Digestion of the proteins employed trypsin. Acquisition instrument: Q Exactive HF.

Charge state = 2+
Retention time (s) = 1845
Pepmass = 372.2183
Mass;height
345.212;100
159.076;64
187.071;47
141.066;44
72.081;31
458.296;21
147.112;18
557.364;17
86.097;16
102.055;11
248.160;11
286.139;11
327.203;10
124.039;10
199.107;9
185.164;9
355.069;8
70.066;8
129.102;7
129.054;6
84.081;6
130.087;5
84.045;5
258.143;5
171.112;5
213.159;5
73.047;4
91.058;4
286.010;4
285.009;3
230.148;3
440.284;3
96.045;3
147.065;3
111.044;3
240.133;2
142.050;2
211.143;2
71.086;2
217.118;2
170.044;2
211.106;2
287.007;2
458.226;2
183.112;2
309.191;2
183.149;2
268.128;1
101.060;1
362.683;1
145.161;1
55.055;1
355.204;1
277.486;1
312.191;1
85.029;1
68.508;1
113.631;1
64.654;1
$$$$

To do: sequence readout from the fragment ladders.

Converting the precursor at m/z 372.2183 (2+) to neutral mass gives 742.422 Da.

y ladder (C-terminus first), start = water + proton (19.018):
y1 147.112: +128.094 = K
y2 248.160: +101.048 = T
y3 345.212: +97.052 = P
y4 458.296: +113.084 = L/I
y5 557.364: +99.068 = V
From the final y ion to the full peptide (MH+): 186.07 = maybe W, or A + D, or E + G; order not shown

b ions: N-terminus first, starting mass one proton (1.007):
b? 187.071: +186.064 = maybe W, or A + D, or E + G; order not shown
b? 286.139: +99.068 = V

What the steps support is {186.064}VLPTK; they leave the rest open. L is written for L/I.

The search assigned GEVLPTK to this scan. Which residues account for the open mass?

186.064 = GE (calculated 186.064)
Its calculated mass is 742.423 Da, and the precursor gives 742.422.

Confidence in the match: 99%
Peak labels: y1 = 147.112, y2 = 248.160, y3 = 345.212, y4 = 458.296, y5 = 557.364, b2 = 187.071, b3 = 286.139, y1-H2O = 129.102, y1-NH3 = 130.087, y2-H2O = 230.148, y3-H2O = 327.203, y4-H2O = 440.284, b3-H2O = 268.128, a2 = 159.076, a3 = 258.143, int. PT-CO = 171.112, int. LP-CO = 183.149, int. VL-CO = 185.164, int. PT = 199.107, int. LP = 211.143, int. VL = 213.159, int. LPT = 312.191, imm. P = 70.066, imm. V = 72.081, imm. E-H2O = 84.045, imm. K-NH3 = 84.081, imm. L/I = 86.097, imm. E = 102.055